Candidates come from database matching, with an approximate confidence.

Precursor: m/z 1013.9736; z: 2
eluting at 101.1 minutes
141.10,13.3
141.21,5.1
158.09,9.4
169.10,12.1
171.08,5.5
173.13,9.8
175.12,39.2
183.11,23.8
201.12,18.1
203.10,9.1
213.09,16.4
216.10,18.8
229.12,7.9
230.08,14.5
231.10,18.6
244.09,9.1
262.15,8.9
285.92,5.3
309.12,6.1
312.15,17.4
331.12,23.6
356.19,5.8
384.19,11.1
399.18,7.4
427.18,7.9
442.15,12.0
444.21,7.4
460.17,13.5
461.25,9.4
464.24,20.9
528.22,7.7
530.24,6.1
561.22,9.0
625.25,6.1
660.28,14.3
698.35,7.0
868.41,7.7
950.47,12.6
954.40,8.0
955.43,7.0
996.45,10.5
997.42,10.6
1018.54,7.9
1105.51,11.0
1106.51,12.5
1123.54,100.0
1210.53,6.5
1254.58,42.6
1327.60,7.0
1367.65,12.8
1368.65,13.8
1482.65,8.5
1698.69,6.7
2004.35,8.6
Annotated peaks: 175.12 [y1 +R] | 262.15 [y2 +S] | 464.24 [y4 +TT] | 868.41 [y7 +QFE] | 1123.54 [y10 +PAS] | 1254.58 [y11 +M] | 1367.65 [y12 +I] | 201.12 [b2 +VT] | 660.28 [b6] | 158.09 [y1-NH3] | 1105.51 [y10-H2O] | 1106.51 [y10-NH3] | 955.43 [y17-H2O^2] | 183.11 [b2-H2O] | 312.15 [b3-H2O] | 528.22 [b5-NH3] | 173.13 [a2] | 141.10 [int(PA-CO)] | 169.10 [int(PA)] | 203.10 [int(TT)] | 213.09 [int(TE-H2O)] | 216.10 [int(TN)] | 229.12 [int(DI)] | 230.08 [int(ND)] | 231.10 [int(TE)] | 331.12 [int(TND)] | 384.19 [int(PASQ)] | 444.21 [int(TNDI)] | 460.17 [int(ETND)] | 1368.65 [y12 13C]
Shortlist:
  VTETNDIMPASQFETTSR (prob. 90%)
Formula: C84H135N23O33S
Neutral mass: 2025.933 Da

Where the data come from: The sample comes from Chlamydomonas reinhardtii. Isolated cilia lysed in Tris/SDS buffer with sonication, 60 µg protein digested with trypsin and desalted; nano-LC on a 50 cm C18 column, Q Exactive HF, in-source collision-induced dissociation MS/MS for N-glycopeptide identification. Sample details: strain: M32; genotype: wild type; material: isolated cilia. Digestion protease: trypsin. MS/MS on Q Exactive HF, fragmentation by HCD.